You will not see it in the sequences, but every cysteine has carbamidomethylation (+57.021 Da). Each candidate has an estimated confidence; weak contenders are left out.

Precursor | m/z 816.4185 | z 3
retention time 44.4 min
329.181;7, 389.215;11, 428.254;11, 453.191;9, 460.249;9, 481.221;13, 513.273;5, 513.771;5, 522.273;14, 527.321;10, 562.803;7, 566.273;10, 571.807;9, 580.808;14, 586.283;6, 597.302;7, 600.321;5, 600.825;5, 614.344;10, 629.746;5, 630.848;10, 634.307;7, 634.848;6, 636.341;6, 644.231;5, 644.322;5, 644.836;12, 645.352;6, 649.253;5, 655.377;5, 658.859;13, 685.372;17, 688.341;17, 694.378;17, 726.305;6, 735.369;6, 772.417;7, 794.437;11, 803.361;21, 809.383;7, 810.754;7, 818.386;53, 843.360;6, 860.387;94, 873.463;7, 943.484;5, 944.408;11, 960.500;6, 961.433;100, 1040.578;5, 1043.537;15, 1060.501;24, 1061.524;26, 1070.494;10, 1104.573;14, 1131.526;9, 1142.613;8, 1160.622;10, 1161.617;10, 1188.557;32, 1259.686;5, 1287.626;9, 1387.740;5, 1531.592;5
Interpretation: VKEAVSSATSTVVGAVTGDNNANQK (99%)
Modifications: none | Chemical formula: C100H171N31O40 | Calculated mass: 2446.2300 Da | Intensity explained: 71%
Ions assigned:
int KEA	329.181
y3	389.215
b4	428.254
y4	460.249
y9++	481.221
b11-H2O++	522.273
b5	527.321
y11++	566.273
b12-H2O++	571.807
b12++	580.808
b6	614.344
y13++	644.322
b14++	658.859
b15-H2O++	685.372
y6	688.341
b15++	694.378
y15-H2O++	735.369
b8	772.417
b17++	794.437
y7	803.361
p-NH3+++	810.754
y8-NH3	843.360
y8	860.387
b9	873.463
b10-NH3	943.484
y9-NH3	944.408
b10	960.500
y9	961.433
b11-H2O	1043.537
y10	1060.501
y11	1131.526
b12-H2O	1142.613
b12	1160.622
b12 M+1	1161.617
y12	1188.557
b13	1259.686
y13	1287.626
b15	1387.740

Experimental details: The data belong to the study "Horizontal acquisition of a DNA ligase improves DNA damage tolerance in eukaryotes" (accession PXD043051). The sample was sourced from Adineta vaga. The sample: material: whole animal soluble protein extract. The peptides result from digestion with trypsin. The peptides were measured on timsTOF Pro.